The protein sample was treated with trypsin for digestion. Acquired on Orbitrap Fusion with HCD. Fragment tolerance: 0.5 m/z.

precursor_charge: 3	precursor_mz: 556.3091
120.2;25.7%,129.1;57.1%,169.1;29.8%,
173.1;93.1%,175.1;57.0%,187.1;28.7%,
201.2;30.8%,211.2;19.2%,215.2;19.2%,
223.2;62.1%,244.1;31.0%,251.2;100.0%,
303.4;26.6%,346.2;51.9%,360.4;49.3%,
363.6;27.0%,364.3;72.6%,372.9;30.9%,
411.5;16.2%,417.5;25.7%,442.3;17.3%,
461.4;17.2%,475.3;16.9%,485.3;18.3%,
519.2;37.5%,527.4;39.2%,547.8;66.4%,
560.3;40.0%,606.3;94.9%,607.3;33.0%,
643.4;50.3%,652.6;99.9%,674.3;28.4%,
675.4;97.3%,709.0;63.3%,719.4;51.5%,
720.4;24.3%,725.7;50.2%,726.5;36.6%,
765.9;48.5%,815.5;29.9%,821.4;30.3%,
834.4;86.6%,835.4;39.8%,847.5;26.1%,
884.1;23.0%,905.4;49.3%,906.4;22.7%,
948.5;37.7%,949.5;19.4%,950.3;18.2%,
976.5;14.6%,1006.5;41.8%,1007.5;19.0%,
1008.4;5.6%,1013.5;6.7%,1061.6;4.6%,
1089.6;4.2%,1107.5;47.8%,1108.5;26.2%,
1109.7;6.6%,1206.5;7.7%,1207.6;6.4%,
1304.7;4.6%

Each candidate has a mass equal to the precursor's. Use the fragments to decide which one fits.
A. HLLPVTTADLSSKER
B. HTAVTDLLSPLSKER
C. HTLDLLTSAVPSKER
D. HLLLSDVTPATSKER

Option A. Ion types: b and y; matched: 21 for A, 4 for B, 4 for C and 9 for D.

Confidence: 99%
Annotation:
y1: 175.1
y4: 519.2
y5: 606.3
y6: 719.4
y6(2+): 360.4
y7: 834.4
y8: 905.4
y9: 1006.5
y10: 1107.5
y11: 1206.5
y12(2+): 652.6
y13(2+): 709.0
y14(2+): 765.9
b2: 251.2
b3: 364.3
b4: 461.4
b5: 560.3
b9: 948.5
b10: 1061.6
y10-H2O: 1089.6
b3-H2O: 346.2
b7-H2O(2+): 372.9
b8-H2O: 815.5
a2: 223.2
b8(2+) or y7(2+): 417.5
b6-H2O or y12-H2O(2+): 643.4
y5 13C: 607.3
y6 13C: 720.4
y7 13C: 835.4
y8 13C: 906.4
b9 13C: 949.5
y9 13C: 1007.5
y10 13C: 1108.5
y11 13C: 1207.6